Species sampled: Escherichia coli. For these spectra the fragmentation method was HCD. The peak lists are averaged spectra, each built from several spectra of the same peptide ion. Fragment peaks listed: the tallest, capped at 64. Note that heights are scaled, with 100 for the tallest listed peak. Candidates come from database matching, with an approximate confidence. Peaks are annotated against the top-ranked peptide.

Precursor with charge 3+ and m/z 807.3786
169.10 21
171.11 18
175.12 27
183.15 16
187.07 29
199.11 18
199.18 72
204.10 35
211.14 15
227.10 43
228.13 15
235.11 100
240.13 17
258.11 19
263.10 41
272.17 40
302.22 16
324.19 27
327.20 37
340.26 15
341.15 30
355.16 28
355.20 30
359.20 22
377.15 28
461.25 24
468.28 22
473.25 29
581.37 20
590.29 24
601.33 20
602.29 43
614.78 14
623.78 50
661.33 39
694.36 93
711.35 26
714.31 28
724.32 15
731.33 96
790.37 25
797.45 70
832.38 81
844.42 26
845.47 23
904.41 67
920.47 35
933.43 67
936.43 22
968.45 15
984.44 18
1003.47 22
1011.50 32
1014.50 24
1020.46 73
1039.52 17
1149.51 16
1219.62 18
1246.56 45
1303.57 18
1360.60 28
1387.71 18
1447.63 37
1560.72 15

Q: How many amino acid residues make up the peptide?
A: 23 amino acid residues.

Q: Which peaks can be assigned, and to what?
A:
| m/z | ion |
|---|---|
| 175.12 | y1 |
| 272.17 | y2 |
| 359.20 | y3 |
| 473.25 | y4 |
| 602.29 | y5 |
| 731.33 | y6 |
| 832.38 | y7 |
| 933.43 | y8 |
| 1020.46 | y9 |
| 1149.51 | y10 |
| 1246.56 | y11 |
| 623.78 | y11^2+ |
| 1303.57 | y12 |
| 1360.60 | y13 |
| 1447.63 | y14 |
| 724.32 | y14^2+ |
| 1560.72 | y15 |
| 1014.50 | y20^2+ |
| 263.10 | b2 |
| 714.31 | y6-17 |
| 614.78 | y11-18^2+ |
| 235.11 | a2 |
| 171.11 | int(GI) |
| 199.11 | int(PE-28) |
| 227.10 | int(PE) |
| 340.26 | int(IIL) |
| 341.15 | int(GGPE) |
| 355.20 | int(PSGI) |
| 468.28 | int(PSGII) |
| 581.37 | int(PSGIIL) |

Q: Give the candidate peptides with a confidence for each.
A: {"DFN[+15.9949]PSGIILSGGPESTTEENSPR": "almost certain"}

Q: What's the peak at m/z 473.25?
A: m/z 473.25 represents y4, namely the last 4 residues (NSPR), charge 1+.

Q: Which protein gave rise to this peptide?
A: GMP synthase [glutamine-hydrolyzing] (guaA, P04079), residues 48 to 70.

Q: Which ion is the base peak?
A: Assignment for m/z 235.11: a2, i.e. the first 2 residues (DF), charge 1+, minus CO.

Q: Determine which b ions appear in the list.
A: b2.